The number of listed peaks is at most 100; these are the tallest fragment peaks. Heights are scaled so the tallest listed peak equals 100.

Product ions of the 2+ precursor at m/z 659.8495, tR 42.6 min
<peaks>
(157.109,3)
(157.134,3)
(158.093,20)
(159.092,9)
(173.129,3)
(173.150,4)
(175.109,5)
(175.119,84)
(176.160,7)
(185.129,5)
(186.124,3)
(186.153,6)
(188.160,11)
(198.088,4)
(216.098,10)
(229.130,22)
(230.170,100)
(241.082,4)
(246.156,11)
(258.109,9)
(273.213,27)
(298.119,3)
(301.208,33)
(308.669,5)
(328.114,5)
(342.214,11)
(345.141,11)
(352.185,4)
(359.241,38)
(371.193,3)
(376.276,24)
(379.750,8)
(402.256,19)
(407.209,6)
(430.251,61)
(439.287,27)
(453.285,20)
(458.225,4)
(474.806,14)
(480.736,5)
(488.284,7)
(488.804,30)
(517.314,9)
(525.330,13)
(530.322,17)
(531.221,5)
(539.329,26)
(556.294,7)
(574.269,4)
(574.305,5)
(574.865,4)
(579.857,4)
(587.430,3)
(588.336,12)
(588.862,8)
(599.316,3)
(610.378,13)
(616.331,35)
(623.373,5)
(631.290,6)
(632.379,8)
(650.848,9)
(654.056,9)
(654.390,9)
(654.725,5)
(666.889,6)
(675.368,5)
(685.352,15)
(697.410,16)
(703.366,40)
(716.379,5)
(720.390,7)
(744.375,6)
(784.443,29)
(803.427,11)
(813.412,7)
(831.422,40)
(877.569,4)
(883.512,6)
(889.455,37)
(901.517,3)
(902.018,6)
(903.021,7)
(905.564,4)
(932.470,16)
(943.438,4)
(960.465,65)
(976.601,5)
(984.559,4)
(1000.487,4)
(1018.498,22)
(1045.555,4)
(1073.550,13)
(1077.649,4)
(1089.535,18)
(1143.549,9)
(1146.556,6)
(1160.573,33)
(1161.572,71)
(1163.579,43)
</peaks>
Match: (+229.16)-AEWSQELAR
Confidence: 99%
Other candidates: n/a
Chemical formula: C55[13C]4H92N15[15N]O18; Intensity explained: 57%; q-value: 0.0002; Measured neutral mass: 1317.684 Da; Order not shown by the fragments: none
Ions assigned:
| m/z | ion |
|---|---|
| 157.109 | y1-H2O |
| 157.134 | int. LA-CO |
| 158.093 | y1-NH3 |
| 159.092 | imm(W) |
| 175.119 | y1 |
| 185.129 | int. LA |
| 198.088 | int. SQ-H2O |
| 216.098 | int. SQ |
| 229.130 | y2-NH3 |
| 230.170 | intact tag |
| 246.156 | y2 |
| 258.109 | int. QE |
| 273.213 | a1 |
| 301.208 | b1 |
| 342.214 | y3-NH3 |
| 345.141 | int. SQE |
| 359.241 | y3 |
| 371.193 | int. QEL |
| 402.256 | a2 |
| 430.251 | b2 |
| 458.225 | int. SQEL |
| 488.284 | y4 |
| 531.221 | int. EWSQ |
| 588.336 | a3 |
| 599.316 | y5-NH3 |
| 616.331 | b3 |
| 650.848 | p-H2O 2+ |
| 675.368 | a4 |
| 685.352 | b4-H2O |
| 703.366 | b4 |
| 803.427 | a5 |
| 813.412 | b5-H2O |
| 831.422 | b5 |
| 889.455 | y7 |
| 932.470 | a6 |
| 943.438 | b6-NH3 |
| 960.465 | b6 |
| 1000.487 | y8-H2O |
| 1018.498 | y8 |
| 1045.555 | a7 |
| 1073.550 | b7 |

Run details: Origin (species): Drosophila melanogaster. The sample: run type: fraction series; strain: w1118; material: thorax (skeletal muscle), male; mixed conditions: age 1 week and 8 weeks; fraction: 11. Digested with trypsin. Instrument = Orbitrap Fusion; fragmentation = HCD.